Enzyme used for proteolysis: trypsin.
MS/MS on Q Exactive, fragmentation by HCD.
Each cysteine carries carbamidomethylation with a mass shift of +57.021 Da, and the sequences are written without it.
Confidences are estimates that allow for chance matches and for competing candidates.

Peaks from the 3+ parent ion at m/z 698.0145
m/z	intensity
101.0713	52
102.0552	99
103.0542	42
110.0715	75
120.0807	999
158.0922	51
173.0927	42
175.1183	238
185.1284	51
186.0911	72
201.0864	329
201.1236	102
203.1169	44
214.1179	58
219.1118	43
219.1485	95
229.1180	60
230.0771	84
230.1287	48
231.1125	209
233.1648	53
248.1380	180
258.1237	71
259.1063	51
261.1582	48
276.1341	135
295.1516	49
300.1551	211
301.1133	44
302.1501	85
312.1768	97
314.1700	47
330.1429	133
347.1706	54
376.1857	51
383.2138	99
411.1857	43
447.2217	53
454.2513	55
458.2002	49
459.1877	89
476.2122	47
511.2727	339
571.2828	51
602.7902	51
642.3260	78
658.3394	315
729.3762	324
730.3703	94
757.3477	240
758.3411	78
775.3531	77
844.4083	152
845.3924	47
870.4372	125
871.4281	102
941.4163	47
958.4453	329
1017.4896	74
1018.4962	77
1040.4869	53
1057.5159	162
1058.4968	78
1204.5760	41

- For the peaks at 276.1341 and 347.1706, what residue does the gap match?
  Taking the difference yields 71.0365, in agreement with alanine (A), residue mass 71.0371.

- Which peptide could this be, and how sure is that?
    QFAELADLFVNDAFGAAHR - 0.99

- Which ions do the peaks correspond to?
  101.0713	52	a1
102.0552	99	immonium E
103.0542	42	unknown
110.0715	75	immonium H
120.0807	999	immonium F
158.0922	51	y1-NH3
173.0927	42	internal AE-CO
175.1183	238	y1
185.1284	51	internal LA
186.0911	72	unknown
201.0864	329	internal AE
201.1236	102	internal DL-CO
203.1169	44	unknown
214.1179	58	internal VN
219.1118	43	internal FA
219.1485	95	unknown
229.1180	60	internal DL
230.0771	84	internal ND
230.1287	48	unknown
231.1125	209	unknown
233.1648	53	internal LF-CO
248.1380	180	a2
258.1237	71	b2-H2O
259.1063	51	b2-NH3
261.1582	48	internal LF
276.1341	135	b2
295.1516	49	y2-NH3
300.1551	211	internal LAD
301.1133	44	internal NDA
302.1501	85	unknown
312.1768	97	y2
314.1700	47	internal AEL
330.1429	133	b3-NH3
347.1706	54	b3
376.1857	51	internal DLF
383.2138	99	y3
411.1857	43	unknown
447.2217	53	internal ADLF
454.2513	55	y4
458.2002	49	b4-H2O
459.1877	89	b4-NH3
476.2122	47	b4
511.2727	339	y5
571.2828	51	b5-H2O
602.7902	51	y11++
642.3260	78	b6-H2O
658.3394	315	y6
729.3762	324	y7
730.3703	94	unknown
757.3477	240	b7-H2O
758.3411	78	b7-NH3
775.3531	77	b7
844.4083	152	y8
845.3924	47	unknown
870.4372	125	b8-H2O
871.4281	102	unknown
941.4163	47	y9-NH3
958.4453	329	y9
1017.4896	74	unknown
1018.4962	77	unknown
1040.4869	53	y10-NH3
1057.5159	162	y10
1058.4968	78	unknown
1204.5760	41	y11

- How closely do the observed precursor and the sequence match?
  m/z (calc) = 698.0131; error = +2.0 ppm.